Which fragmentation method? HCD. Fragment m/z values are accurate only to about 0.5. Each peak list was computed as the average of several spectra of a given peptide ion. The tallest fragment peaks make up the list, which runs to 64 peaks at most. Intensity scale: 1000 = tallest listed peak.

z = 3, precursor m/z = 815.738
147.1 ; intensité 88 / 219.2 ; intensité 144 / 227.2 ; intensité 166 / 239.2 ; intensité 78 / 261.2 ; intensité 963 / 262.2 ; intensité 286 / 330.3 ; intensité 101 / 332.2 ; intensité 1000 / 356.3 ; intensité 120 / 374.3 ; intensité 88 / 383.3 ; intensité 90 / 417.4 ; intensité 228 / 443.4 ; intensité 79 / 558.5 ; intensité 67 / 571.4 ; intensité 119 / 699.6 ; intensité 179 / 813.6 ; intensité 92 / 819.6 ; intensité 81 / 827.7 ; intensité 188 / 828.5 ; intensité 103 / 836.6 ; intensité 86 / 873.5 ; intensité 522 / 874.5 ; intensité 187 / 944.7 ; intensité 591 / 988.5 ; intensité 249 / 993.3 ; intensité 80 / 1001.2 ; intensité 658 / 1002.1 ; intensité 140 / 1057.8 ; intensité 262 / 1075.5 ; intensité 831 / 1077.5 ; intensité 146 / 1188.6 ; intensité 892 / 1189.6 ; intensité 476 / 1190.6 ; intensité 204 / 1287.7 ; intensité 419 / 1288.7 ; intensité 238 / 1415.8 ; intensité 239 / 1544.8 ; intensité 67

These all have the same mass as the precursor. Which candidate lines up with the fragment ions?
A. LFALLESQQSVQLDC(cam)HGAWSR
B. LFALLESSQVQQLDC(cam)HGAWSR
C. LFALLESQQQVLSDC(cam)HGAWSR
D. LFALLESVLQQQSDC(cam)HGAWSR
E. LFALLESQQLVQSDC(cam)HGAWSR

Answer: C
b and y ions matched to peaks: 11 for A, 10 for B, 14 for C, 11 for D and 12 for E.

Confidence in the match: 99%
Labelled peaks: 262.2: y2; 873.5: y7; 988.5: y8; 1075.5: y9; 1188.6: y10; 1287.7: y11; 1415.8: y12; 836.6: y14++; 944.7: y16++; 1001.2: y17++; 1057.8: y18++; 261.2: b2; 332.2: b3; 558.5: b5; 417.4: a4; 1544.8: a14; 699.6: y12-H2O++ or y18-H2O+++; 874.5: y7 M+1; 1189.6: y10 M+1; 1288.7: y11 M+1